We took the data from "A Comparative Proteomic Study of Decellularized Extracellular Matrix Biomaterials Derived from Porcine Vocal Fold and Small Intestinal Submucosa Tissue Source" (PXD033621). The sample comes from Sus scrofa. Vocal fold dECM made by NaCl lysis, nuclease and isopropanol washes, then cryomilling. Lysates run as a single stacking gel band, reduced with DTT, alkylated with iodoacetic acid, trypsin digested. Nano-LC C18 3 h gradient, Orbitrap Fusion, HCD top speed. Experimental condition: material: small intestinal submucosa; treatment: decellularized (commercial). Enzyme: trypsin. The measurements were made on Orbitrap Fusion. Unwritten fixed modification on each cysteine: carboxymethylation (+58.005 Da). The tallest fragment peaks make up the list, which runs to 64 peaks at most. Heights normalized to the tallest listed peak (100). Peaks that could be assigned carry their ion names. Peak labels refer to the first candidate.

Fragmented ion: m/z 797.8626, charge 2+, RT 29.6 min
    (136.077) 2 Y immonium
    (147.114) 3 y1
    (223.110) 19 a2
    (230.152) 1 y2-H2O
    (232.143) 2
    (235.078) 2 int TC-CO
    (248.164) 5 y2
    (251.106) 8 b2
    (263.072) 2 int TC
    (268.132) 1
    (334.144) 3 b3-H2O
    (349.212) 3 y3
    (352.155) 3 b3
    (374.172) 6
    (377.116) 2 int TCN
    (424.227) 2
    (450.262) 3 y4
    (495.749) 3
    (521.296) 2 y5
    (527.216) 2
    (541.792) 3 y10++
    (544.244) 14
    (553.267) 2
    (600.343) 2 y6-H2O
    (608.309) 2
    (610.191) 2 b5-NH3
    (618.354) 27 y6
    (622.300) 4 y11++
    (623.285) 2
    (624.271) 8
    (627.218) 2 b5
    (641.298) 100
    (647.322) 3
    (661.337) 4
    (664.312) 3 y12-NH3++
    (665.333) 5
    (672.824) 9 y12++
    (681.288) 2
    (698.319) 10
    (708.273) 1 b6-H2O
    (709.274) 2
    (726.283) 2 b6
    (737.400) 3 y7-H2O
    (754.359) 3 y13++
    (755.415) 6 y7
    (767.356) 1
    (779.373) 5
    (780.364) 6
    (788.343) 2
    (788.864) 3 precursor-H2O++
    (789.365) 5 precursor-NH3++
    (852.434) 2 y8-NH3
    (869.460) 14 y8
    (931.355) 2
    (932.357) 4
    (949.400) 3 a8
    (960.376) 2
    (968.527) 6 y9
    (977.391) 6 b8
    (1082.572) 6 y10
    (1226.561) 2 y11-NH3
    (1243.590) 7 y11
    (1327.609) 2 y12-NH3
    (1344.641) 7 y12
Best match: SYTCNVNHPATTTK
Confidence in the match: 99%
Mods: only the fixed ones; Monoisotopic mass: 1593.7093 Da; Intensity explained: 49%; Backbone bonds with an ion: 13 of 13; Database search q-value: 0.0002; Neutral mass: 1593.711 Da